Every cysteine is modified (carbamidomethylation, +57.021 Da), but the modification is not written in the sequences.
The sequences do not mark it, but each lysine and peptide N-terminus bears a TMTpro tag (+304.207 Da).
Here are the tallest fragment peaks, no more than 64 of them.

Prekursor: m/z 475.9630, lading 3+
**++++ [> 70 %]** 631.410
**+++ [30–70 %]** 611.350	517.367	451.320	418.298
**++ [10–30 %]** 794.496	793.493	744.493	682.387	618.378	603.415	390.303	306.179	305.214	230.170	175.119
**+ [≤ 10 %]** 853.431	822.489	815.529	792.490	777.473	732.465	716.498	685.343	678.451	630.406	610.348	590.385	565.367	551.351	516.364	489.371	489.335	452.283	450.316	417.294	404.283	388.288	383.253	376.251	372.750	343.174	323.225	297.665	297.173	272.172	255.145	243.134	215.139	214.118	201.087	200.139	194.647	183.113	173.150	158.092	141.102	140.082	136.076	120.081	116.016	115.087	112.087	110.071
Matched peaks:
| m/z | ion |
|---|---|
| 214.118 | int(VN) |
| 297.665 | y2-17(2+) |
| 305.214 | whole tag |
| 306.179 | y2(2+) |
| 390.303 | a1 |
| 418.298 | b1 |
| 451.320 | y1 |
| 489.371 | a2 |
| 517.367 | b2 |
| 603.415 | a3 |
| 611.350 | y2 |
| 631.410 | b3 |
| 682.387 | y3 |
| 716.498 | a4 |
| 744.493 | b4 |
| 815.529 | b5 |
Suggested sequence: IVNLACK (0.99)
Mods: only the fixed ones
Calculated monoisotopic mass: 1424.8671 Da
Mass error: +0.1 ppm
Matched intensity: 62%
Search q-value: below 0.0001
Species: Homo sapiens
Measured neutral mass: 1424.867 Da

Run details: Biological source: Homo sapiens. Protein digestion was performed with trypsin. Acquisition details: instrument Orbitrap Exploris 480, fragmentation HCD.